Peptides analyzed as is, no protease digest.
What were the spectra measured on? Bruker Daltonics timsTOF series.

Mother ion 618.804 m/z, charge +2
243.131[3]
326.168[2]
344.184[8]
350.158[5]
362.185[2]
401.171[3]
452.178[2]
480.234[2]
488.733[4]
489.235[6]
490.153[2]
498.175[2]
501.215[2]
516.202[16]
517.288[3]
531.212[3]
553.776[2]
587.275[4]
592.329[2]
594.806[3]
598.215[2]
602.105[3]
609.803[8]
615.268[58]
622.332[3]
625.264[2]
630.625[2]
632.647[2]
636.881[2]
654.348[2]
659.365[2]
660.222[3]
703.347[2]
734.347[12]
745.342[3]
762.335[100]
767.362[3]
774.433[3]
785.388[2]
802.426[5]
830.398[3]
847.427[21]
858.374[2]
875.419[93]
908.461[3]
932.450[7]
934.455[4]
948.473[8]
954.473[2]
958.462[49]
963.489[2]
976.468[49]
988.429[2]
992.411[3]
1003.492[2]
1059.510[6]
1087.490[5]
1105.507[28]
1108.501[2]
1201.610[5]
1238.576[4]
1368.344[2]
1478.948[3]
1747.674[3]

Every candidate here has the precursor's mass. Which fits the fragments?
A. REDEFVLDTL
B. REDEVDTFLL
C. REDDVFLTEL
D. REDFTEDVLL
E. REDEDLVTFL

REDDVFLTEL, labeled C.

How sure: near certain, 99%
Assigned peaks: y2-H2O (243.131), y3-H2O (344.184), y3 (362.185), b3 (401.171), b8++ (488.733), b4 (516.202), a5 (587.275), parent-H2O++ (609.803), b5 (615.268), y5 (622.332), a6 (734.347), b6 (762.335), a7 (847.427), b7 (875.419), a8 (948.473), b8-H2O (958.462), b8 (976.468), b9-H2O (1087.490), b9 (1105.507)